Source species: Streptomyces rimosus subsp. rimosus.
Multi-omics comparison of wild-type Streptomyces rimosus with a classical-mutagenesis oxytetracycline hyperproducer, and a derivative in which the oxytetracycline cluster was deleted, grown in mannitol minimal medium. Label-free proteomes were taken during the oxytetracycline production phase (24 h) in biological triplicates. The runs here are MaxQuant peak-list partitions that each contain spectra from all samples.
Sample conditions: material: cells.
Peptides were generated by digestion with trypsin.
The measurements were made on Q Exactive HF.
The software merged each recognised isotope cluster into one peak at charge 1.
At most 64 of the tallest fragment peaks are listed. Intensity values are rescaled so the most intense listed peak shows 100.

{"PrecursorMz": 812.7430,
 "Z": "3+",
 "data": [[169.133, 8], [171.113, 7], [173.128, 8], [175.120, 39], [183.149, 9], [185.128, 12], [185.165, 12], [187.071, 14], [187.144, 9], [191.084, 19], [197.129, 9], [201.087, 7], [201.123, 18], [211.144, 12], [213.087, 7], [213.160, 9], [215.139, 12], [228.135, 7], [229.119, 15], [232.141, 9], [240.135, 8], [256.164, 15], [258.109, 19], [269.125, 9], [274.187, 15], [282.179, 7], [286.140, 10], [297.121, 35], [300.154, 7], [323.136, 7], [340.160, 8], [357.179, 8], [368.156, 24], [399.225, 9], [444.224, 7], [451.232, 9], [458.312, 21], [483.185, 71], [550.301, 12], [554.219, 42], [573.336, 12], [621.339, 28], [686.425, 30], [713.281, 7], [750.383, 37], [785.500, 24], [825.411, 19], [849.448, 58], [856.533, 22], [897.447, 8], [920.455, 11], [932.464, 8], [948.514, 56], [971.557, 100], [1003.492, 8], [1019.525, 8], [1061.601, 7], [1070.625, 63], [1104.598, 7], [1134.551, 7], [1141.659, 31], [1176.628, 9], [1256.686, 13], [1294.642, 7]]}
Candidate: ITTTTDLDAAADADIVVEAVFER (very high)
Formula: C105H170N26O40 | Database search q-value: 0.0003 | From protein: 3-hydroxybutyryl-CoA dehydrogenase (fadB2, A0ABY3YYU1) | Protein's organism: Streptomyces rimosus | Precursor neutral mass: 2435.207 Da
Labelled peaks: 849.448 (y7), 948.514 (y8), 175.120 (y1), 750.383 (y6), 621.339 (y5), 258.109 (int DAA), 550.301 (y4), 215.139 (b2), 451.232 (y3), 399.225 (b4-H2O), 1176.628 (y10), 197.129 (b2-H2O), 187.144 (a2), 932.464 (b9), 1003.492 (b10), 300.154 (int LDA), 1061.601 (y9)